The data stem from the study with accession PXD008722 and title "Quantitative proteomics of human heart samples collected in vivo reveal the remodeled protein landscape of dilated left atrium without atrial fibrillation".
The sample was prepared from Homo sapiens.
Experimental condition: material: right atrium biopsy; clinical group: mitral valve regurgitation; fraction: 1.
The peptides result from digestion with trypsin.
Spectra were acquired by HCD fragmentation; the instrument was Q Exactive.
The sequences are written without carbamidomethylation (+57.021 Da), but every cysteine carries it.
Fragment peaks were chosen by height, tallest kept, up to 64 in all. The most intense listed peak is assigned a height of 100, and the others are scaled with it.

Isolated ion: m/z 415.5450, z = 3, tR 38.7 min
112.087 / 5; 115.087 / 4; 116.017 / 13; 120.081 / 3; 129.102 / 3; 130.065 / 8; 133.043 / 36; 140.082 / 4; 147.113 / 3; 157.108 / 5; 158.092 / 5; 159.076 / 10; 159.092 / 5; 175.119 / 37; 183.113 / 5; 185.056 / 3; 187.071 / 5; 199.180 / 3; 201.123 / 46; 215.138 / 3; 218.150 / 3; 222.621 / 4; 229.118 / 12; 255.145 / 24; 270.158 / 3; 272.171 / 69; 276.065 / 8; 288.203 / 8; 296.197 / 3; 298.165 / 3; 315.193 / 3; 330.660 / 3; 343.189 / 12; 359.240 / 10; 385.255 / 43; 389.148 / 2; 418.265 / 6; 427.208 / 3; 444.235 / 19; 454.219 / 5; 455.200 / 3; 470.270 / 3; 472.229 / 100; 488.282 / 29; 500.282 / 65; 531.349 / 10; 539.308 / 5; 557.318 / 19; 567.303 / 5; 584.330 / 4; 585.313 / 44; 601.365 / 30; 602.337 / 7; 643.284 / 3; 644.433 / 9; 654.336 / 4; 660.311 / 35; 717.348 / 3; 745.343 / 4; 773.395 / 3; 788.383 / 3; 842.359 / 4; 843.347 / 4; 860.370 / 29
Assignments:
472.229 → b3
272.171 → y2
500.282 → y4
201.123 → internal DI-CO
585.313 → b4
385.255 → y3
175.119 → y1
133.043 → C(cam) immonium
660.311 → y5
860.370 → b6
255.145 → y2-NH3
557.318 → a4
444.235 → a3
229.118 → internal DI
343.189 → b2
276.065 → internal CD
567.303 → b4-H2O
157.108 → y1-H2O
159.092 → W immonium
454.219 → b3-H2O
158.092 → y1-NH3
112.087 → R-NH3 immonium
745.343 → b5
842.359 → b6-H2O
843.347 → b6-NH3
330.660 → y5++
643.284 → y5-NH3
315.193 → a2
455.200 → b3-NH3
717.348 → a5
773.395 → y6
389.148 → internal LCD
Match: RWELCDIPR - near certain
Mass error: -0.0 ppm; Bonds covered: 7 of 8; Protein match: Plasminogen (PLG, P00747); Organism: Homo sapiens; Stretches of unproven order: R1-W2